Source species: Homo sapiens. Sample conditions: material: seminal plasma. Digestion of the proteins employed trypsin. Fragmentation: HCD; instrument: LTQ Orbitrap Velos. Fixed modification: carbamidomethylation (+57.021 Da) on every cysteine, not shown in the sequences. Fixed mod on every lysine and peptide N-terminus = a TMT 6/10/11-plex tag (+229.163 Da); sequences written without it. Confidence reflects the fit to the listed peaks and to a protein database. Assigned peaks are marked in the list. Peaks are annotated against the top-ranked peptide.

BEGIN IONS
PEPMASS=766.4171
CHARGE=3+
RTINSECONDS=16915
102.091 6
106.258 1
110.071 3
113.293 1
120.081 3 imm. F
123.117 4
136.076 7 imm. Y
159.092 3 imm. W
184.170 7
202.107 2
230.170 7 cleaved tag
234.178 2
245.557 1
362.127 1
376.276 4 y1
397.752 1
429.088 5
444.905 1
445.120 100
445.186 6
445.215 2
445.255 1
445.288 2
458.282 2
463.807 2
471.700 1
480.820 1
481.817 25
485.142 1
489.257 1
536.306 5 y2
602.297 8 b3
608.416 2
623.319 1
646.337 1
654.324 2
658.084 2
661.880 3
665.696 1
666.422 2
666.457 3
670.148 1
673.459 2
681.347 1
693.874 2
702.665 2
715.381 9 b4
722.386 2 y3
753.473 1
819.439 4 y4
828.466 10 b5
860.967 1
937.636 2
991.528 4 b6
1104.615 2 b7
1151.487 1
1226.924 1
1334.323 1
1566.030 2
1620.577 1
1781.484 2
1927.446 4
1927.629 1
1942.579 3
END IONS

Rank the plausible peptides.
EENILYLLFNPWCK
ID confidence: 0.99
Lower-ranked matches: n/a

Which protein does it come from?
Protein-glutamine gamma-glutamyltransferase 4 (TGM4, P49221), residues 130 to 143.

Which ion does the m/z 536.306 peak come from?
m/z 536.306: y2, the last 2 residues (CK), charge 1+.

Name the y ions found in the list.
y1, y2, y3 and y4.

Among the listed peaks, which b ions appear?
b3, b4, b5, b6 and b7.